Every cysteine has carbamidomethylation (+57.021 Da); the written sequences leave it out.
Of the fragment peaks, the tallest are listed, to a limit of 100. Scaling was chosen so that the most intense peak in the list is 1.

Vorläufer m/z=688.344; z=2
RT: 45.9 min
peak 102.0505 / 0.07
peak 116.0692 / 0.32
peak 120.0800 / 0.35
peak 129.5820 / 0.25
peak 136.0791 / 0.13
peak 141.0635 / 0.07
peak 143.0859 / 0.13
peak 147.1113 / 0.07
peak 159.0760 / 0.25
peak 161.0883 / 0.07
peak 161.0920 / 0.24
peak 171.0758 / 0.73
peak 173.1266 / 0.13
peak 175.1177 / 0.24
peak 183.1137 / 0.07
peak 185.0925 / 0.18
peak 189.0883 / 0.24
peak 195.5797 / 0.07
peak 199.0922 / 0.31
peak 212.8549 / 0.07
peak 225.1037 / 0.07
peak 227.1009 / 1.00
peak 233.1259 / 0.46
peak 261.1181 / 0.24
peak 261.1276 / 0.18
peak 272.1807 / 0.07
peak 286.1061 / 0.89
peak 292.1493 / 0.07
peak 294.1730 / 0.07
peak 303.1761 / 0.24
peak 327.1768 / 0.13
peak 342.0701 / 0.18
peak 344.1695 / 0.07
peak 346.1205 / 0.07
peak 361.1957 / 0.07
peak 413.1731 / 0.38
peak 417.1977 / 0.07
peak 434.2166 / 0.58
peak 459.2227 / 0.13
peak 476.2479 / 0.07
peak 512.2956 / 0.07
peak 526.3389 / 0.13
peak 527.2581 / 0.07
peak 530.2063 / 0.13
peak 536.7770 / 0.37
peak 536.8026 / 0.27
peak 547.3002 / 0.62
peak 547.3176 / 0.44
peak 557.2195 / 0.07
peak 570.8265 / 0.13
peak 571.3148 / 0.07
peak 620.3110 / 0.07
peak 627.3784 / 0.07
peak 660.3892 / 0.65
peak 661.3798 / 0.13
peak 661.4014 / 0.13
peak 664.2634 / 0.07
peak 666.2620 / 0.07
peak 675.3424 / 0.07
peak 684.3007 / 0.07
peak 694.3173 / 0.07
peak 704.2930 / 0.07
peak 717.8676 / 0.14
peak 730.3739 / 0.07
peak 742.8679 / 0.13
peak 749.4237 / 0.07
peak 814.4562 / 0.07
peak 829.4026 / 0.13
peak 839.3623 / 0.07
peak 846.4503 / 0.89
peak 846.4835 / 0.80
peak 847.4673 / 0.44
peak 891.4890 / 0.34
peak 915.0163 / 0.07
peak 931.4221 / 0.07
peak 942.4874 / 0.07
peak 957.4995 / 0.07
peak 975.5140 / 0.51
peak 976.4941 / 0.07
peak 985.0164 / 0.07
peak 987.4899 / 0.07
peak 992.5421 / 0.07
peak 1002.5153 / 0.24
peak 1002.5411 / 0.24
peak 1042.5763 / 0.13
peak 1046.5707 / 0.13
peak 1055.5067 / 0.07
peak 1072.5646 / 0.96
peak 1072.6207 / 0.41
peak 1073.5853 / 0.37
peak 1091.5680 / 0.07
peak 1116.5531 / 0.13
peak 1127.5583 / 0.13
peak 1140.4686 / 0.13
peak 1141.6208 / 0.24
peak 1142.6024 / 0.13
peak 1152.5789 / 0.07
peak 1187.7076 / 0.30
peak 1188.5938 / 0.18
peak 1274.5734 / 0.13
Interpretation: STDPEWLIMQR
Match confidence: good
Modifications: none | Intensity explained: 41% | Neutral mass: 1374.673 Da
Annotation: 161.0920 (a2) | 171.0758 (b2-H2O) | 175.1177 (y1) | 189.0883 (b2) | 286.1061 (b3-H2O) | 303.1761 (y2) | 417.1977 (y3-NH3) | 434.2166 (y3) | 530.2063 (b5) | 536.7770 (y8++) | 547.3002 (y4) | 660.3892 (y5) | 661.4014 (y5 13C) | 829.4026 (b7) | 846.4503 (y6) | 847.4673 (y6 13C) | 942.4874 (b8) | 957.4995 (y7-H2O) | 975.5140 (y7) | 1055.5067 (b9-H2O) | 1072.5646 (y8) | 1073.5853 (y8 13C)

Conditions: Derived from Vitis vinifera. Sample conditions: material: leaf apoplastic fluid; extract: apoplastic proteins, methanol/ammonium acetate precipitated, in-gel trypsin digest. Peptides were generated by digestion with trypsin. Measurements were performed with TripleTOF 6600 as the instrument.